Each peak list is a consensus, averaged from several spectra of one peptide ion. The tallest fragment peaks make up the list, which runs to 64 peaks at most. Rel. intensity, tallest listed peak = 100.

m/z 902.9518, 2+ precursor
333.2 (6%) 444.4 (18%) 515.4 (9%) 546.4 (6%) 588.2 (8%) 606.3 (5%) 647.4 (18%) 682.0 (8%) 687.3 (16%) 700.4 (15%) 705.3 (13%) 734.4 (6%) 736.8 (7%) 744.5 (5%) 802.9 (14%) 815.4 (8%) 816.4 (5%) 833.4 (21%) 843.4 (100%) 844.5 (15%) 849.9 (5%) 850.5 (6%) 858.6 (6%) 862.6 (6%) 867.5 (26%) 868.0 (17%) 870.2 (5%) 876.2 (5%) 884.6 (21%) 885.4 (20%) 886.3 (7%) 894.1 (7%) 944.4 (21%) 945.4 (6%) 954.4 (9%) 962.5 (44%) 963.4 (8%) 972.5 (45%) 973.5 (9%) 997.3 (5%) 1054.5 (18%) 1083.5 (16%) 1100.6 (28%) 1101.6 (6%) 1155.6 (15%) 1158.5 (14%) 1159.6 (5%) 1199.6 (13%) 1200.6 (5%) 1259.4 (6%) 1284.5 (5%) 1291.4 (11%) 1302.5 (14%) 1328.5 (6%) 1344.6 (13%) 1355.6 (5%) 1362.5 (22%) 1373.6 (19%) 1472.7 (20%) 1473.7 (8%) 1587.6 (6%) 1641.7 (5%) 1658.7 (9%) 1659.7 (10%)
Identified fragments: y3 at 333.2, y5 at 546.4, y6 at 647.4, y8 at 843.4, y9 at 972.5, y10 at 1100.6, y11 at 1199.6, y14++ at 802.9, b5 at 606.3, b6 at 705.3, b7 at 833.4, b8 at 962.5, b10 at 1158.5, b12 at 1373.6, b13 at 1472.7, b15 at 1658.7, y9-H2O at 954.4, y10-NH3 at 1083.5, b5-H2O at 588.2, b6-H2O at 687.3, b7-H2O at 815.4, b8-H2O at 944.4, b12-H2O at 1355.6, b15-NH3 at 1641.7, parent-H2O++ at 894.1, y8 isotope at 844.5, b8 isotope at 963.4, y9 isotope at 973.5, y10 isotope at 1101.6, b10 isotope at 1159.6, y11 isotope at 1200.6, b13 isotope at 1473.7, b15 isotope at 1659.7
Rank 1: TVFEEVQEPVTNVDAK
Est. probability: 0.99
Not ruled out: none
PTMs: none
Theoretical neutral mass: 1803.8891 Da
Matched intensity: 62%
Protein: AdoMet-dependent rRNA methyltransferase spb1 (spb1, O42832)
Location: 216-231
Taxon: Schizosaccharomyces pombe
Order taken from the database: T1-V2, F3-E5, P9-V10, D14-A15

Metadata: This one is from Schizosaccharomyces pombe. Acquired with CID fragmentation. Fragment m/z values are accurate only to about 0.5.